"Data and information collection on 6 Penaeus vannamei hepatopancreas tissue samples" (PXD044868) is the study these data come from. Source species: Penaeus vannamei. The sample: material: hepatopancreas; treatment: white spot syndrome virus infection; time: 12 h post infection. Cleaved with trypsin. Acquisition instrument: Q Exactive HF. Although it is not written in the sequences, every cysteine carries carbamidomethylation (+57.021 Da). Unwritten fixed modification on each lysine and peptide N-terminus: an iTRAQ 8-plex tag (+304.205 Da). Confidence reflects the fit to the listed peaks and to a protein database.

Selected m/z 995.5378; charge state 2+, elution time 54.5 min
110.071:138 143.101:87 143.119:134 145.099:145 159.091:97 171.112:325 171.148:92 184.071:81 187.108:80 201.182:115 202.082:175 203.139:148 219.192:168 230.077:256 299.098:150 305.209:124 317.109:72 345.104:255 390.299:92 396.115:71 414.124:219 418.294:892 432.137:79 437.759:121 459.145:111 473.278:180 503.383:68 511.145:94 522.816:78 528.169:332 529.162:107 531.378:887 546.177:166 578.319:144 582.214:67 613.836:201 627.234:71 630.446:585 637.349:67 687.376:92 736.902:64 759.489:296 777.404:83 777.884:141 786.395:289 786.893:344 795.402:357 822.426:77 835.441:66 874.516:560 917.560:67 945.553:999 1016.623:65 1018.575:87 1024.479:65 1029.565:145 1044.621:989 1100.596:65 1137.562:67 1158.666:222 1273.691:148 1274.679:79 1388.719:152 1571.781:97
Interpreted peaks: AV-CO internal = 143.12 | AV internal = 171.11 | NS-H2O internal = 184.07 | SV internal = 187.11 | NS internal = 202.08 | y2+ = 203.14 | ND internal = 230.08 | DNS-H2O internal = 299.10 | cleaved tag = 305.21 | DNS internal = 317.11 | NDD internal = 345.10 | a1+ = 390.30 | b1+ = 418.29 | DDNS internal = 432.14 | NDDN internal = 459.15 | a2+ = 503.38 | b2+ = 531.38 | b3+ = 630.45 | b4+ = 759.49 | b5+ = 874.52 | a6+ = 917.56 | b6+ = 945.55 | a7+ = 1016.62 | b7+ = 1044.62 | b8+ = 1158.67 | b9+ = 1273.69 | b10+ = 1388.72 | b12-H2O+ = 1571.78
First choice: LIVEDAVNDDNSVVAL
Probability: 99%
Not ruled out: none found
Molecular formula: C79[13C]7H144N21[15N]O31; Monoisotopic mass: 1989.0573 Da; Intensity explained: 63%; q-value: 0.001; Protein: vesicle-fusing ATPase (C7M84_002897, A0A423TPP0); Protein's organism: Penaeus vannamei; Specificity: one end was not made by the enzyme; Residues the ladder does not order: N11-V14, A15-L16